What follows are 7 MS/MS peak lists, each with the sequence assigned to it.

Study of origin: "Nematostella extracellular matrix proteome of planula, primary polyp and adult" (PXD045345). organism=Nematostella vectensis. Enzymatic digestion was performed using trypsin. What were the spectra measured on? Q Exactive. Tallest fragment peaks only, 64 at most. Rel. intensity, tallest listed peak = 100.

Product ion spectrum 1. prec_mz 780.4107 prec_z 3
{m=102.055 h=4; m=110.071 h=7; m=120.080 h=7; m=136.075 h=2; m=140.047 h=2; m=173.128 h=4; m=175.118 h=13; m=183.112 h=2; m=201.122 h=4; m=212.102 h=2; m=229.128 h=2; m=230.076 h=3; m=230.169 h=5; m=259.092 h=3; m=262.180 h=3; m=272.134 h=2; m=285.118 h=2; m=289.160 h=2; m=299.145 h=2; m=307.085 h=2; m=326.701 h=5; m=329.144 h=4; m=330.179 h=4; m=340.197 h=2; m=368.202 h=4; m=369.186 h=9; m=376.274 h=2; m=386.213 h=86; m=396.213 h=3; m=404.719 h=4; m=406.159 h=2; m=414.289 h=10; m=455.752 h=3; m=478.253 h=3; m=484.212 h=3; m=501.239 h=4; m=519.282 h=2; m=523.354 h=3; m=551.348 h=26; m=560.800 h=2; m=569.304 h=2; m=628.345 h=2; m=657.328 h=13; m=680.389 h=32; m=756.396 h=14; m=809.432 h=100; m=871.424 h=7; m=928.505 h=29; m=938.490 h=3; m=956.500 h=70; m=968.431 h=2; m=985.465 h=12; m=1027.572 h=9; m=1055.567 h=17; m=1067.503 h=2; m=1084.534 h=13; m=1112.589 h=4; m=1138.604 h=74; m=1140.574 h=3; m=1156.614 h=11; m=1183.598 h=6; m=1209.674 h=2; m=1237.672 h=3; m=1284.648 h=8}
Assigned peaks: 809.432 [b5+] | 386.213 [y3+] | 1138.604 [b8-H2O+] | 956.500 [b6+] | 680.389 [b4+] | 928.505 [a6+] | 551.348 [b3+] | 1055.567 [b7+] | 756.396 [y7+] | 657.328 [y6+] | 175.118 [y1+] | 1084.534 [y10+] | 985.465 [y9+] | 1156.614 [b8+] | 414.289 [b2+] | 1027.572 [a7+] | 369.186 [y3-NH3+] | 1284.648 [y12+] | 120.080 [imm(F)] | 871.424 [y8+] | 110.071 [imm(H)] | 1183.598 [y11+] | 230.169 [whole tag] | 329.144 [int. VND] | 102.055 [imm(E)] | 173.128 [int. VT-CO] | 201.122 [int. VT] | 501.239 [y4+] | 368.202 [y3-H2O+] | 230.076 [int. ND] | 938.490 [b6-H2O+] | 484.212 [y4-NH3+] | 1237.672 [b9-H2O+] | 523.354 [a3+] | 396.213 [b5-H2O++] | 259.092 [int. EE] | 628.345 [b9++] | 519.282 [b7-H2O++] | 272.134 [y2-NH3+] | 1067.503 [y10-NH3+] | 968.431 [y9-NH3+] | 212.102 [int. PN] | 289.160 [y2+] | 183.112 [int. VT-H2O] | 406.159 [int. EEF]
Peptide: [+229.1629]-ALHEEFVTVVNDVGVDPNR (confidence 0.99)
Share of listed intensity explained: 93%
Backbone bonds with an ion: 16 of 18
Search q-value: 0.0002
Protein's organism: Nematostella vectensis
Stretches of unproven order: A1-L2, G14-V15

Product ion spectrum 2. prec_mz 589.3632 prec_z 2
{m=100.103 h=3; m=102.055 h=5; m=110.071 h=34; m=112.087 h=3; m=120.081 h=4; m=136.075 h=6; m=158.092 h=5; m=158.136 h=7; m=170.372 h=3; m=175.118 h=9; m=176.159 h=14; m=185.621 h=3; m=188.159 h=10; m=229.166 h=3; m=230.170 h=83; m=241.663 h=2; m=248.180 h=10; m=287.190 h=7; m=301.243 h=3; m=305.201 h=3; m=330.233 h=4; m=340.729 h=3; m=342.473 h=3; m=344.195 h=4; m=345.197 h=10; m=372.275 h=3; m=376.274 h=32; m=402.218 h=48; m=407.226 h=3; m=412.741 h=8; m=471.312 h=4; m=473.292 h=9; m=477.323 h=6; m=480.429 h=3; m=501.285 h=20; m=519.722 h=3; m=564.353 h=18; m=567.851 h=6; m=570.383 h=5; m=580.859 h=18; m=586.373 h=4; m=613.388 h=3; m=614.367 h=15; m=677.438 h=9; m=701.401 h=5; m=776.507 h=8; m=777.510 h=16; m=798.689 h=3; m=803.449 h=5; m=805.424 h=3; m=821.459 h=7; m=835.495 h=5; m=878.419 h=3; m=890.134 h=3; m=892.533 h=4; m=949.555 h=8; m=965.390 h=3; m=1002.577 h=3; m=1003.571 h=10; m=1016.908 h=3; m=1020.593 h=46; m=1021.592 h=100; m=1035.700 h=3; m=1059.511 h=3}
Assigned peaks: 230.170 [whole tag] | 402.218 [b2+] | 376.274 [y1+] | 501.285 [b3+] | 564.353 [y3+] | 614.367 [b4+] | 677.438 [y4+] | 473.292 [a3+] | 776.507 [y5+] | 287.190 [b1+] | 477.323 [y2+] | 701.401 [b5+] | 586.373 [a4+]
Peptide: [+229.1629]-GDVISTK[+229.1629] (confidence 0.99)
Share of listed intensity explained: 38%
Backbone bonds with an ion: 6 of 6
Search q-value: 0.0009
Stretches of unproven order: none

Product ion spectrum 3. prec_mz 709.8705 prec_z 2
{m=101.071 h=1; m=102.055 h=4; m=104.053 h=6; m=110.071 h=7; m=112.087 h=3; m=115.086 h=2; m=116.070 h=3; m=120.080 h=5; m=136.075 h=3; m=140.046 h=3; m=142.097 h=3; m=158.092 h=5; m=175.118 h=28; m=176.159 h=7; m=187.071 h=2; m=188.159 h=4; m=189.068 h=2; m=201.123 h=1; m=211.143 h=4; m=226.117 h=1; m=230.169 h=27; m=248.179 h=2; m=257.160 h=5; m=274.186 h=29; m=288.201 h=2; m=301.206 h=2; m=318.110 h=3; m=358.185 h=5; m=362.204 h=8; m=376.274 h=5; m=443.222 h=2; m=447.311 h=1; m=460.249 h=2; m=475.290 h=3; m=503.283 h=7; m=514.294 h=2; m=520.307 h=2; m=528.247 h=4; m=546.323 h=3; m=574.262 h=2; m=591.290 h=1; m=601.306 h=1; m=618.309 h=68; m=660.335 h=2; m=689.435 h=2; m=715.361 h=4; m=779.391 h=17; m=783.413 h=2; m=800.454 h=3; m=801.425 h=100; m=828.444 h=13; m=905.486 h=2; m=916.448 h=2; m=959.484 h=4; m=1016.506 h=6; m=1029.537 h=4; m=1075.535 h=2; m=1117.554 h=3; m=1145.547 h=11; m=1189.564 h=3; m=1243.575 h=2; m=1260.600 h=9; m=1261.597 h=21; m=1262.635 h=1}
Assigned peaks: 801.425 [y7+] | 618.309 [b3+] | 274.186 [y2+] | 175.118 [y1+] | 230.169 [whole tag] | 828.444 [b5+] | 1145.547 [b8+] | 362.204 [a1+] | 503.283 [b2+] | 104.053 [imm(M)] | 1016.506 [b7+] | 158.092 [y1-NH3+] | 257.160 [y2-NH3+] | 211.143 [int. PL] | 959.484 [b6+] | 1029.537 [y9+] | 715.361 [b4+] | 102.055 [imm(E)] | 528.247 [int. PLMGE] | 800.454 [a5+] | 1117.554 [a8+] | 318.110 [int. MGE] | 475.290 [a2+] | 112.087 [imm(R-NH3)] | 916.448 [y8+] | 460.249 [y4+] | 187.071 [int. GE] | 443.222 [y4-NH3+] | 189.068 [int. MG] | 783.413 [y7-H2O+] | 574.262 [y5-NH3+] | 591.290 [y5+]
Peptide: [+229.1629]-C[+57.0215]LDPLMGEVR (confidence 0.99)
Share of listed intensity explained: 75%
Backbone bonds with an ion: 9 of 9
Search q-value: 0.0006
Protein's organism: Nematostella vectensis
Stretches of unproven order: none

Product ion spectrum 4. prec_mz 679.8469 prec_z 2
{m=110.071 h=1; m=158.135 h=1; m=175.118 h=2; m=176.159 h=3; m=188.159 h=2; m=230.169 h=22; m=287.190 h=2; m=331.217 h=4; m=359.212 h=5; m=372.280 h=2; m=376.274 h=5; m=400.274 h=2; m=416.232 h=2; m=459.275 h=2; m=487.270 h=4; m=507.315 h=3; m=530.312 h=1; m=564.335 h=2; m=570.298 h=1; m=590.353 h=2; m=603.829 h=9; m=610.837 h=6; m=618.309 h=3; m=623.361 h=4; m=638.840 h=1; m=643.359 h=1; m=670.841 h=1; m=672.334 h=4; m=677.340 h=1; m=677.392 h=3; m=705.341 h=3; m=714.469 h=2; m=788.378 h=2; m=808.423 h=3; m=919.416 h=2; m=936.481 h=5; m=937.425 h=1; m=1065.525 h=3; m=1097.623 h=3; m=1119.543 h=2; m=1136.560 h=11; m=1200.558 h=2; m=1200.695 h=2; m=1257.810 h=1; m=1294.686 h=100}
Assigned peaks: 230.169 [whole tag] | 376.274 [y1+] | 359.212 [b1+] | 936.481 [y7-CH4SO+] | 487.270 [b3+] | 331.217 [a1+] | 705.341 [b5+] | 618.309 [b4+] | 808.423 [y5-CH4SO+] | 507.315 [y2+] | 788.378 [b6-CH4SO+] | 590.353 [y3-CH4SO+] | 459.275 [a3+] | 416.232 [b2+] | 919.416 [b7-CH4SO+] | 670.841 [p-H2O++]
Peptide: [+229.1629]-EGAMSM[+15.9949]MK[+229.1629] (confidence 0.85)
Share of listed intensity explained: 28%
Backbone bonds with an ion: 7 of 7
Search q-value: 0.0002
Protein's organism: Nematostella vectensis
Stretches of unproven order: none

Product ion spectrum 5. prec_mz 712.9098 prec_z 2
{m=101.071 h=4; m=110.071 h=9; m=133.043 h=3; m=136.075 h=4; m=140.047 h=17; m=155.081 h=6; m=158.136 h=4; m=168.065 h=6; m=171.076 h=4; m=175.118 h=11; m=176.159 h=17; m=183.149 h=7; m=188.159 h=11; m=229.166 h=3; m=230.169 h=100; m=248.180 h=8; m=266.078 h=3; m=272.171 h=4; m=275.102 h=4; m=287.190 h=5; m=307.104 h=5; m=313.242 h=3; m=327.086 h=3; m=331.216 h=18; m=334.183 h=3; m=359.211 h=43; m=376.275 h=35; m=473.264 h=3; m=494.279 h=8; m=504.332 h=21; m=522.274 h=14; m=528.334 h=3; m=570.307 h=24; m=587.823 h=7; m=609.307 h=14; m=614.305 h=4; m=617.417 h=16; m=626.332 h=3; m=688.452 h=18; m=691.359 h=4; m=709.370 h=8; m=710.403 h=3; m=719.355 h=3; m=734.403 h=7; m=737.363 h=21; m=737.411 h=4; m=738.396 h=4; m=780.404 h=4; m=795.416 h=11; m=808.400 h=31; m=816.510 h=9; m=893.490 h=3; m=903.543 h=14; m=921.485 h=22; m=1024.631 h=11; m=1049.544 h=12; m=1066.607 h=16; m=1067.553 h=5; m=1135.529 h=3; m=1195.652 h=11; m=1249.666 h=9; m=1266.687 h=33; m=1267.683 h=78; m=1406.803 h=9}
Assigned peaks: 230.169 [whole tag] | 359.211 [b1+] | 376.275 [y1+] | 808.400 [b5+] | 921.485 [b6+] | 504.332 [y2+] | 737.363 [b4+] | 331.216 [a1+] | 688.452 [y4+] | 617.417 [y3+] | 1066.607 [y7+] | 609.307 [b3+] | 903.543 [y6+] | 522.274 [b2+] | 1049.544 [b7+] | 816.510 [y5+] | 709.370 [a4+] | 494.279 [a2+] | 101.071 [imm(Q)] | 136.075 [imm(Y)] | 780.404 [a5+] | 893.490 [a6+] | 719.355 [b4-H2O+]
Peptide: [+229.1629]-EYSQALQK[+229.1629] (confidence 0.99)
Share of listed intensity explained: 54%
Backbone bonds with an ion: 7 of 7
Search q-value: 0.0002
Protein's organism: Nematostella vectensis
Stretches of unproven order: none

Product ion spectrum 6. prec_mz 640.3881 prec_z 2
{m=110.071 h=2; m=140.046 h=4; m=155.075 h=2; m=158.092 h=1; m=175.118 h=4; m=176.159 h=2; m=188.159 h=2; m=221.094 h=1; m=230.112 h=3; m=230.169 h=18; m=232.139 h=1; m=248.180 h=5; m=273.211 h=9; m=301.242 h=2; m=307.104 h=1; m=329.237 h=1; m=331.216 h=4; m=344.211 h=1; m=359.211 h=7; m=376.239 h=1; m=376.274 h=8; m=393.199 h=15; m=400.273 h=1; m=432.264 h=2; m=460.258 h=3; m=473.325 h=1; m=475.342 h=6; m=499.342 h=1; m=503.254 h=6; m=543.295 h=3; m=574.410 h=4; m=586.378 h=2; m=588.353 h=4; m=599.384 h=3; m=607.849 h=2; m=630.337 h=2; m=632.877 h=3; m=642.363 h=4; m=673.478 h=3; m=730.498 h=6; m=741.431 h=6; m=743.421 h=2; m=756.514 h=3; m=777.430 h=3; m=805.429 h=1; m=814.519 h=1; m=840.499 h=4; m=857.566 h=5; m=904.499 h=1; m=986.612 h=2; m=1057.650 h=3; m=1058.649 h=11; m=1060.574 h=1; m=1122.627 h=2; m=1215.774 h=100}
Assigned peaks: 230.169 [whole tag] | 376.274 [y1+] | 359.211 [b1+] | 741.431 [b5-CH4SO+] | 475.342 [y2+] | 857.566 [y6-CH4SO+] | 574.410 [y3+] | 642.363 [b4-CH4SO+] | 840.499 [b6-CH4SO+] | 331.216 [a1+] | 777.430 [a5+] | 460.258 [b2+] | 543.295 [b3-CH4SO+] | 756.514 [y5-CH4SO+] | 673.478 [y4+] | 432.264 [a2+] | 805.429 [b5+] | 904.499 [b6+]
Peptide: [+229.1629]-ETM[+15.9949]VVVK[+229.1629] (confidence 0.90)
Share of listed intensity explained: 28%
Backbone bonds with an ion: 6 of 6
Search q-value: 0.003
Protein's organism: Nematostella vectensis
Stretches of unproven order: none

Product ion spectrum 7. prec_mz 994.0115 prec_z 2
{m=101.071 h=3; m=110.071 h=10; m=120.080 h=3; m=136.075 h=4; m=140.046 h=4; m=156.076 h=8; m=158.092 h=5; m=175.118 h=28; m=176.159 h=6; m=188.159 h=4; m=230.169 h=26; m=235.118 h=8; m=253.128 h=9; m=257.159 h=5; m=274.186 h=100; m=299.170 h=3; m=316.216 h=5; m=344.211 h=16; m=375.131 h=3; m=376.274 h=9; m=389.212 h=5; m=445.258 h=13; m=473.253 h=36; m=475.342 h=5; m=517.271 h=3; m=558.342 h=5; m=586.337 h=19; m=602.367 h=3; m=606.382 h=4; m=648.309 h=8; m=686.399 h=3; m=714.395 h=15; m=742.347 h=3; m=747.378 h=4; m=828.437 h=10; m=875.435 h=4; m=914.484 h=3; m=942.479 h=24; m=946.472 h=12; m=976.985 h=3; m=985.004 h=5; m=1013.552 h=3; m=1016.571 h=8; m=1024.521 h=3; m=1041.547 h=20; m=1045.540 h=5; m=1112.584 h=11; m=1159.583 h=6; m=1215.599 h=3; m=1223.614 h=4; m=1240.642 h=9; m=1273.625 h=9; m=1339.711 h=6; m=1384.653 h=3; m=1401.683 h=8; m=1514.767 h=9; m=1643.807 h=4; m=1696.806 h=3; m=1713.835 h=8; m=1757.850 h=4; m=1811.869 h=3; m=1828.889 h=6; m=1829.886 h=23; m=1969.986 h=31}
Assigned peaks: 274.186 [y2+] | 473.253 [b2+] | 175.118 [y1+] | 230.169 [whole tag] | 942.479 [b6+] | 1041.547 [b7+] | 586.337 [b3+] | 344.211 [b1+] | 714.395 [b4+] | 445.258 [a2+] | 946.472 [y8+] | 1112.584 [b8+] | 828.437 [b5+] | 1273.625 [y11+] | 1240.642 [b9+] | 1514.767 [y13+] | 1713.835 [b13+] | 648.309 [y5+] | 1401.683 [y12+] | 1159.583 [y10+] | 1339.711 [b10+] | 257.159 [y2-NH3+] | 158.092 [y1-NH3+] | 316.216 [a1+] | 389.212 [y3+] | 558.342 [a3+] | 985.004 [p-H2O++] | 1045.540 [y9+] | 875.435 [y7+] | 747.378 [y6+] | 1643.807 [y14+] | 1223.614 [b9-NH3+] | 375.131 [int. MQD] | 686.399 [a4+] | 1384.653 [y12-NH3+] | 1024.521 [b7-NH3+] | 517.271 [y4+] | 299.170 [int. VAQ] | 914.484 [a6+] | 1013.552 [a7+] | 101.071 [imm(Q)] | 1696.806 [b13-NH3+]
Peptide: [+229.1629]-NELQNNVAQVMQDVR (confidence 0.99)
Share of listed intensity explained: 75%
Backbone bonds with an ion: 14 of 14
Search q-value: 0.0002
Protein's organism: Nematostella vectensis
Stretches of unproven order: none